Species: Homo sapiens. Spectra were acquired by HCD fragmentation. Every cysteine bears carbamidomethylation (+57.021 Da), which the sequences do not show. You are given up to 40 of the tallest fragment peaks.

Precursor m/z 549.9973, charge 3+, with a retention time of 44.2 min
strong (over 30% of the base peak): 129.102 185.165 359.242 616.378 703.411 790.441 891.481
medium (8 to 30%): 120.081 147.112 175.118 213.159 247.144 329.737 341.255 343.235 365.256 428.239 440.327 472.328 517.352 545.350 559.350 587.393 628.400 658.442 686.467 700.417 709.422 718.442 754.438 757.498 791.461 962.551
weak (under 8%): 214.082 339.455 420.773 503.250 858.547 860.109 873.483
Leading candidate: VIKVFVATSSGSIAIR (99%)
Mods: none
Theoretical neutral mass: 1646.9719 Da
Error: -1.1 ppm
Explained intensity: 72%
Backbone bonds with an ion: 13 of 15
Source protein: SH3 domain-binding glutamic acid-rich protein (SH3BGR, P55822)
Position in protein: 65-80
Measured neutral mass: 1646.970 Da
Order taken from the database: V1-I2, A14-I15
Assignments: [(703.411, "y7"), (790.441, "y8"), (616.378, "y6"), (185.165, "a2"), (891.481, "y9"), (359.242, "y3"), (757.498, "b7"), (120.081, "F immonium"), (559.350, "y5"), (587.393, "b5"), (686.467, "b6"), (472.328, "y4"), (175.118, "y1"), (213.159, "b2"), (440.327, "b4"), (341.255, "b3"), (247.144, "internal VF"), (709.422, "y14-H2O++"), (420.773, "b8-H2O++"), (858.547, "b8"), (873.483, "y9-H2O")]